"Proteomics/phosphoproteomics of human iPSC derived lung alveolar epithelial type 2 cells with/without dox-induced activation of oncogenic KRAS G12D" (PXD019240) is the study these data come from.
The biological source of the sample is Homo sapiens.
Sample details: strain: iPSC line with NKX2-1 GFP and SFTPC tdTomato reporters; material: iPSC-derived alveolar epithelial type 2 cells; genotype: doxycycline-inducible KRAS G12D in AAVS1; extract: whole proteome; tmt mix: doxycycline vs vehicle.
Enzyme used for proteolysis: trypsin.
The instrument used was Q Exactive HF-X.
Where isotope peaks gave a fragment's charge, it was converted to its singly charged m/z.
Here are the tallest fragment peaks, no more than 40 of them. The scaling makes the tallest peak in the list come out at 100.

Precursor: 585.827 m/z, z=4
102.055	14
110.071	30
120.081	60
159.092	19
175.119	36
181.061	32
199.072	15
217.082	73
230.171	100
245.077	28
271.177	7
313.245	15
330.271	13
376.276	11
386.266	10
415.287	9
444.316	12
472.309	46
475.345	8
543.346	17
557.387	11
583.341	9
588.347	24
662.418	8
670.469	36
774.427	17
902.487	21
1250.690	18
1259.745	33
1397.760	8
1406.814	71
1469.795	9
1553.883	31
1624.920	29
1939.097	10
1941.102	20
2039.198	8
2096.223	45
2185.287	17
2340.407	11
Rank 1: DEGGK[TMT6plex]AFFK[TMT6plex]GAWSNVLR
Conf.: 0.99
Alternative assignments: none found
Modifications: a TMT 6/10/11-plex tag on K5 and a TMT 6/10/11-plex tag on K9; Calculated mass: 2339.2792 Da; Intensity explained: 69%; Bonds covered: 10 of 16; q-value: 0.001; Measured neutral mass: 2339.279 Da; Order taken from the database: D1-E2, G4-K5, G10-A11, S13-L16
Marked peaks:
m/z 102.055: imm. E
m/z 120.081: imm. F
m/z 159.092: imm. W
m/z 175.119: y1
m/z 217.082: a2
m/z 230.171: tag ion
m/z 245.077: b2
m/z 271.177: y2-17
m/z 415.287: internal GK[TMT6plex]
m/z 472.309: internal GGK[TMT6plex]
m/z 543.346: internal GGK[TMT6plex]A
m/z 588.347: y5
m/z 774.427: y6
m/z 902.487: y8
m/z 1259.745: y9
m/z 1406.814: y10
m/z 1553.883: y11
m/z 1624.920: y12
m/z 2039.198: y14
m/z 2096.223: y15